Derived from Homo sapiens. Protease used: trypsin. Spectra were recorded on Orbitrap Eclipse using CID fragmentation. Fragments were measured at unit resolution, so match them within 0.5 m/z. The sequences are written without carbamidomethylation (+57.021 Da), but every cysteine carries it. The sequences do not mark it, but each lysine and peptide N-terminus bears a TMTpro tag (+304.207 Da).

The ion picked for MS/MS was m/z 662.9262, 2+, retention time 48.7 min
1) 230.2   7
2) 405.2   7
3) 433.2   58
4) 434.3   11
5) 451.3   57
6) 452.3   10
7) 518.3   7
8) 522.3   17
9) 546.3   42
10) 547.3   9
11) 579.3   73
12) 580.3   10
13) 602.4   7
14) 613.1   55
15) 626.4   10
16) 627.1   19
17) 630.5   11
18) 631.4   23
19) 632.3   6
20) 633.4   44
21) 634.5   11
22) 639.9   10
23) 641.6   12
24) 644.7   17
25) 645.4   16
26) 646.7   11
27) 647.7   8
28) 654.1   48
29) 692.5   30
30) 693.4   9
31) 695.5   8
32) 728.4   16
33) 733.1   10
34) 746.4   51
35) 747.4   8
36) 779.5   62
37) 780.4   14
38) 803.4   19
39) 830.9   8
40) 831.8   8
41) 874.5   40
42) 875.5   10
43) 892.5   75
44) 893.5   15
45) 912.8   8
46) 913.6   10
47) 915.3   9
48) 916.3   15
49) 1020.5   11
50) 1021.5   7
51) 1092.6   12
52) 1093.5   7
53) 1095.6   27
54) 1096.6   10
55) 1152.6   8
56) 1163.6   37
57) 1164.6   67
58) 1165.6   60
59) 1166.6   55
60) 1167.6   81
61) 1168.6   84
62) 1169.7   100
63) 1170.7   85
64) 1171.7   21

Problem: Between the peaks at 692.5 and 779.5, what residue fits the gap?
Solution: Here the gap is 87.0, a match for serine (S) with its residue mass of 87.0.

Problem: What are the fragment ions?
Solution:
451.3	y1 +K
522.3	y2 +A
579.3	y3 +G
692.5	y4 +L
779.5	y5 +S
892.5	y6 +L
433.2	b1 +Q
546.3	b2 +L
633.4	b3 +S
746.4	b4 +L
803.4	b5 +G
874.5	b6 +A
728.4	b4-H2O
405.2	a1
518.3	a2
654.1	parent-H2O 2+
452.3	y1 M+1
547.3	b2 M+1
580.3	y3 M+1
634.5	b3 M+1
693.4	y4 M+1
747.4	b4 M+1
780.4	y5 M+1
893.5	y6 M+1

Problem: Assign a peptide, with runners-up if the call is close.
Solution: QLSLGAK
Reliability: 99%